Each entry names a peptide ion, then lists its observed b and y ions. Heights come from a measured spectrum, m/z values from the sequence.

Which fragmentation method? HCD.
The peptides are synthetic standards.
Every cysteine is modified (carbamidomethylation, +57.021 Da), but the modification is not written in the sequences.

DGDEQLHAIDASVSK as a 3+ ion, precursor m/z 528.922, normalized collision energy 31
147.113 45 y1
167.110 5 y3 2+
173.056 100 b2
210.626 1 y4 2+
234.145 79 y2
288.083 53 b3
303.658 2 y6 2+
333.213 8 y3
360.200 5 y7 2+
398.167 2 b7 2+
417.125 1 b4
420.245 28 y4
433.686 1 b8 2+
464.248 72 y9 2+
491.282 37 y5
520.790 50 y10 2+
583.260 2 b11 2+
584.820 19 y11 2+
606.309 51 y6
649.341 52 y12 2+
706.854 35 y13 2+
719.393 37 y7
735.365 27 y14 2+
790.430 58 y8
866.364 7 b8
927.489 41 y9
979.448 6 b9
1040.573 10 y10

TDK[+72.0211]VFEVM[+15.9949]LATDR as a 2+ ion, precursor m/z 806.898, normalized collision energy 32
175.119 40 y1
217.082 4 b2
290.146 7 y2
391.194 10 y3
411.213 1 y7 2+
417.198 100 b3
462.231 16 y4
516.266 23 b4
575.315 10 y5
698.861 4 y11 2+
722.350 20 y6
792.377 14 b6
821.419 17 y7
891.446 4 b7
950.461 22 y8
1038.481 1 b8
1097.530 77 y9
1196.598 27 y10
1396.714 1 y11

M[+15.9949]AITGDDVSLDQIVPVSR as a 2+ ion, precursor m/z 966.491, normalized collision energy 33
175.119 88 y1
219.080 36 b2
332.164 61 b3
458.272 100 y4
557.341 31 y5
798.483 16 y7
913.510 20 y8
1026.594 19 y9
1113.626 41 y10
1212.695 11 y11
1499.770 32 y14
1600.818 47 y15

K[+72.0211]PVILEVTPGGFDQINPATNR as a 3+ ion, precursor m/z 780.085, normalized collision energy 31
175.119 36 y1
279.653 28 y5 2+
289.162 9 y2
298.176 5 b2
336.675 9 y6 2+
390.210 24 y3
393.217 4 y7 2+
397.245 19 b3
457.246 19 y8 2+
461.247 6 y4
510.329 26 b4
558.299 73 y5
623.413 3 b5
672.342 100 y6
693.842 85 y13 2+
744.365 25 y14 2+
752.455 16 b6
785.426 19 y7
851.524 55 b7
913.485 13 y8
952.571 36 b8
1028.512 14 y9
1232.602 6 y11
1310.735 5 b12
1386.676 10 y13

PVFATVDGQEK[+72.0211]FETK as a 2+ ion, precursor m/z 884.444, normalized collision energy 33
147.113 17 y1
197.128 100 b2
248.160 22 y2
344.197 49 b3
377.203 8 y3
415.234 25 b4
516.282 9 b5
524.271 22 y4
724.388 27 y5
730.377 3 b7
853.430 31 y6
981.489 4 y7
1038.510 42 y8
1153.537 51 y9
1252.606 28 y10
1353.653 33 y11
1424.690 22 y12
1571.759 24 y13

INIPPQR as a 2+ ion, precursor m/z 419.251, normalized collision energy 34
175.119 22 y1
228.134 58 b2
249.145 13 y4 2+
303.178 3 y2
341.218 1 b3
400.230 24 y3
497.283 100 y4
610.367 22 y5
724.410 20 y6

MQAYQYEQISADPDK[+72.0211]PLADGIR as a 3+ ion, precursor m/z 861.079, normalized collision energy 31
175.119 40 y1
260.106 14 b2
266.148 3 y5 2+
288.203 4 y2
331.143 13 b3
345.224 49 y3
471.274 12 y8 2+
494.207 2 b4
531.289 19 y5
577.314 51 y10 2+
622.265 17 b5
634.828 4 y11 2+
644.373 2 y6
741.425 100 y7
785.329 21 b6
914.371 2 b7
941.541 16 y8
980.487 2 y17 2+
1042.430 15 b8
1056.568 15 y9
1147.518 5 b20 2+
1153.621 56 y10
1155.514 5 b9
1161.566 5 y20 2+
1225.595 8 y21 2+
1242.546 3 b10
1268.648 4 y11
1339.685 2 y12
1426.717 20 y13

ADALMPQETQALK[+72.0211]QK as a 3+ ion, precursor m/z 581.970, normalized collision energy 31
147.113 100 y1
187.071 47 b2
258.108 71 b3
275.171 15 y2
294.689 7 y4 2+
371.193 25 b4
475.287 29 y3
502.233 19 b5
573.312 1 y9 2+
588.372 19 y4
599.286 4 b6
621.838 42 y10 2+
659.409 28 y5
687.358 13 y11 2+
787.467 25 y6
799.398 4 b14 2+
856.387 5 b8
888.515 17 y7
957.435 1 b9
1017.557 25 y8
1145.616 1 y9
1242.669 9 y10

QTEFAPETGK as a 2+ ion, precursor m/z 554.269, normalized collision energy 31
147.113 26 y1
204.134 18 y2
230.114 12 b2
266.142 7 y5 2+
301.661 3 y6 2+
305.182 39 y3
359.156 4 b3
375.195 2 y7 2+
434.225 6 y4
439.716 2 y8 2+
506.225 1 b4
531.277 100 y5
577.262 2 b5
602.314 39 y6
674.314 2 b6
749.383 33 y7
803.357 2 b7
878.425 27 y8
904.405 1 b8
961.426 3 b9
979.473 4 y9

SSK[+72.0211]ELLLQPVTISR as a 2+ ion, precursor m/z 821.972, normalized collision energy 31
175.071 1 b2
175.119 9 y1
262.151 14 y2
375.187 25 b3
375.235 7 y3
422.245 1 b7 2+
476.283 13 y4
504.230 31 b4
534.800 1 b9 2+
575.351 2 y5
617.314 20 b5
672.404 100 y6
730.398 16 b6
800.462 71 y7
843.482 5 b7
913.547 81 y8
971.541 1 b8
1026.631 56 y9
1139.715 34 y10
1167.662 1 b10
1268.757 26 y11